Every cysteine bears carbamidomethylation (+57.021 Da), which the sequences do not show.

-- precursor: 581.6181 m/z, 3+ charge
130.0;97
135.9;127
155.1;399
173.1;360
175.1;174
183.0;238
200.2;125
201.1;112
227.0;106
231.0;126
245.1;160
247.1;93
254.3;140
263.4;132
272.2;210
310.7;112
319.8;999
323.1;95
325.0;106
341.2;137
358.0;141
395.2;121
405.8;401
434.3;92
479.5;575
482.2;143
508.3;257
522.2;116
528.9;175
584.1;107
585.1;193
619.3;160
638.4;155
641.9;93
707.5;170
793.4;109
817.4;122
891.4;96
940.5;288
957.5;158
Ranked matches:
  EAEDNQVFGDLPRPR [secure]
Modifications: none; Formula: C74H115N23O26; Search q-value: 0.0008
Peak assignments: 173.1 (a2) | 175.1 (y1) | 183.0 (b2-18) | 263.4 (y4(2+)) | 272.2 (y2) | 319.8 (y5(2+) or y8(3+)) | 405.8 (y7(2+)) | 479.5 (y8(2+)) | 508.3 (y4-17) | 528.9 (y9(2+)) | 638.4 (y5) | 707.5 (y12(2+)) | 957.5 (y8)

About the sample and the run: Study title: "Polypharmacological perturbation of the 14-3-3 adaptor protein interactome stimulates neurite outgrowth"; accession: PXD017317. Sampled organism(s): Rattus norvegicus. Sample conditions: material: cortical neuron lysate; time: 7 days in vitro; extract: GST-14-3-3 epsilon pull-down. The protease here was trypsin. The mass spectrometer used for acquisition was Orbitrap Fusion. Fragment tolerance: 0.5 m/z.